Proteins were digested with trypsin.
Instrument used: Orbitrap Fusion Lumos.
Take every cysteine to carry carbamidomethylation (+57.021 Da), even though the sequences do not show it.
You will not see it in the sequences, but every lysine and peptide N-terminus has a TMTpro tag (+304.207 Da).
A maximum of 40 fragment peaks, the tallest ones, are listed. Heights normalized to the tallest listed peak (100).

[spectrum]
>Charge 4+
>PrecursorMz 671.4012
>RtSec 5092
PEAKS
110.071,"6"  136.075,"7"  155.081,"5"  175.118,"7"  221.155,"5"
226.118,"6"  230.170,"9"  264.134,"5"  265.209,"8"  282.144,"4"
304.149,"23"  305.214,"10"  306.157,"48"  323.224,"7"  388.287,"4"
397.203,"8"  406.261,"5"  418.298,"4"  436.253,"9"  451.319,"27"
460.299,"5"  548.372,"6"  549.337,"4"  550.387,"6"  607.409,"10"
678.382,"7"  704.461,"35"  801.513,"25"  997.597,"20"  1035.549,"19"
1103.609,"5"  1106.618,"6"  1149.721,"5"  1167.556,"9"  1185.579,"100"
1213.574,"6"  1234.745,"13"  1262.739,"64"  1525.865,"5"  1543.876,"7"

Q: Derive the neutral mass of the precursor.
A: That works out to 2681.576 Da: (m/z − 1.00728) × 4.

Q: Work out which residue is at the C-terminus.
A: K, lysine.

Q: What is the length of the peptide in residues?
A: Peptide length = 18 residues.

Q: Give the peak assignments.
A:
1262.739 → b(6)
704.461 → y(4)
451.319 → y(1)
801.513 → y(5)
997.597 → b(3)
1234.745 → a(6)
607.409 → y(3)
305.214 → whole tag
436.253 → b(1)
1543.876 → b(9)
550.387 → y(2)
226.118 → int PAG
1525.865 → b(9)-H2O
264.134 → int PPS-H2O
282.144 → int PPS

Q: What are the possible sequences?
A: {"MEKPPAPPSLPAGPPGVK": "very high"}

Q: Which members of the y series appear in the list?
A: y1, y2, y3, y4 and y5.

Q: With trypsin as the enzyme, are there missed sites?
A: No missed cleavages.

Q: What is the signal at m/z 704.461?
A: m/z 704.461 is assigned as y(4), that is, the last 4 residues (PGVK), charge 1+.

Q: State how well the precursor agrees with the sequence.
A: Theoretical m/z = 671.4013, thus error = -0.1 ppm.